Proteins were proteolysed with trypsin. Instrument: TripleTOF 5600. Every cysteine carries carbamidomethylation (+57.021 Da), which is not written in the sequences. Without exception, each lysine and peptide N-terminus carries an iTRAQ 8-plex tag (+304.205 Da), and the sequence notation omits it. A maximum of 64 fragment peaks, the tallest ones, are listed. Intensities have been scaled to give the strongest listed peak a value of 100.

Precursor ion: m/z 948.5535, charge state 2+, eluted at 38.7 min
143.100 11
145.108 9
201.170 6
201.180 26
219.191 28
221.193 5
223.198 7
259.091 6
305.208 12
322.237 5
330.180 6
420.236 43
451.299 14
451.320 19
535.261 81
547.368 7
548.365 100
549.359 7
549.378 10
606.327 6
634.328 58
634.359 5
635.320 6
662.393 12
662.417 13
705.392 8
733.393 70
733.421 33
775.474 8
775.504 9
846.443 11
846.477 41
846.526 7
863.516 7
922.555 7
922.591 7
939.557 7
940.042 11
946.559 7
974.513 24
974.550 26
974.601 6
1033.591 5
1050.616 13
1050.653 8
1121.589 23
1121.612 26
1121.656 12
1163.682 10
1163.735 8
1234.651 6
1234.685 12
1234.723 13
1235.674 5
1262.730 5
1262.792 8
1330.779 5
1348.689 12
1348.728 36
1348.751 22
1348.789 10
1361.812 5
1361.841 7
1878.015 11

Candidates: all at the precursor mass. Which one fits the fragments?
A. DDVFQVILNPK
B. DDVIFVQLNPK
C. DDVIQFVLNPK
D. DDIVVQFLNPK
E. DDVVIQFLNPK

Answer: E

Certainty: high
Fragment assignments:
548.37: y2
535.26: b2
733.39: b4
634.33: b3
420.24: b1
846.48: b5
974.55: b6
1121.61: b7
1348.75: b9
451.32: y1
1050.62: y6
662.42: y3
305.21: cleaved tag
1234.69: b8
940.04: p-NH3++
1163.68: y7
775.50: y4
1262.79: y8
922.56: y5
939.56: p-H2O++
1361.84: y9
606.33: a3
1033.59: y6-NH3